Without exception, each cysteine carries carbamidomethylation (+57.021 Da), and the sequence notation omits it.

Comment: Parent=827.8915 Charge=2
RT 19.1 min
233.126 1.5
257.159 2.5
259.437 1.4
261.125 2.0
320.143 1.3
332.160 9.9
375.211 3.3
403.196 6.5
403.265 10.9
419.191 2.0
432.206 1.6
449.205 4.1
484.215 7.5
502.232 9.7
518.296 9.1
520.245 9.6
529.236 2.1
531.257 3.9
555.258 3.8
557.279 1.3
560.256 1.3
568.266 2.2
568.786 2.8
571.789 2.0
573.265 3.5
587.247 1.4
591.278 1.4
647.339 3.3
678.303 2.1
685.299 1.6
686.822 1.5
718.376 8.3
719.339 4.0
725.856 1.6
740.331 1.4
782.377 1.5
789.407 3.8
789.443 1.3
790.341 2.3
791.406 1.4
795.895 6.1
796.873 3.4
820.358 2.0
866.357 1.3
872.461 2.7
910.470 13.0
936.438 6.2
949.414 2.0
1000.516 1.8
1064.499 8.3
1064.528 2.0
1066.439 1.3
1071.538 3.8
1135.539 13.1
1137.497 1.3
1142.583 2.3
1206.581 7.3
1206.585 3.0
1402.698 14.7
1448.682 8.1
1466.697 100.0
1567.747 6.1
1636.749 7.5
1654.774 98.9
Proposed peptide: STPYAAQM(ox)AAEDAGKK (prob. 0.99)
Modifications: oxidation on M8
Error: +1.0 ppm
Bonds covered: 11 of 15
Protein: Small ribosomal subunit protein uS11 (rpsK, B8H4F7)
Residues: 58-73
Organism: Caulobacter vibrioides
Precursor neutral mass: 1653.768 Da
Order not fixed by the main ion series: P3-Y4, A13-K16
Assignments:
* 257.16 = int(AGK)
* 261.13 = int(PY)
* 332.16 = int(PYA)
* 403.20 = int(PYAA)
* 403.27 = y4
* 449.21 = b4
* 502.23 = b5-H2O
* 518.30 = y5
* 520.25 = b5
* 531.26 = int(PYAAQ)
* 568.27 = y11²⁺
* 573.27 = b6-H2O
* 591.28 = b6
* 647.34 = y6
* 718.38 = y7
* 719.34 = b7
* 789.41 = y8
* 795.90 = precursor-CH4SO²⁺
* 866.36 = b8
* 936.44 = y9
* 1064.50 = y10
* 1071.54 = y11-CH4SO
* 1135.54 = y11
* 1137.50 = b11
* 1142.58 = y12-CH4SO
* 1206.58 = y12
* 1402.70 = y14-CH4SO
* 1448.68 = y14-H2O
* 1466.70 = y14
* 1567.75 = y15
* 1654.77 = precursor

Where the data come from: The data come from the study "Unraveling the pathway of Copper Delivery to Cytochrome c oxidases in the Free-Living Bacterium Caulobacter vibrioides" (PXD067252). Sample: Caulobacter vibrioides NA1000. Experimental condition: strain: NA1000; material: whole cells. The proteins had been digested by trypsin. The measurements were made on timsTOF Pro.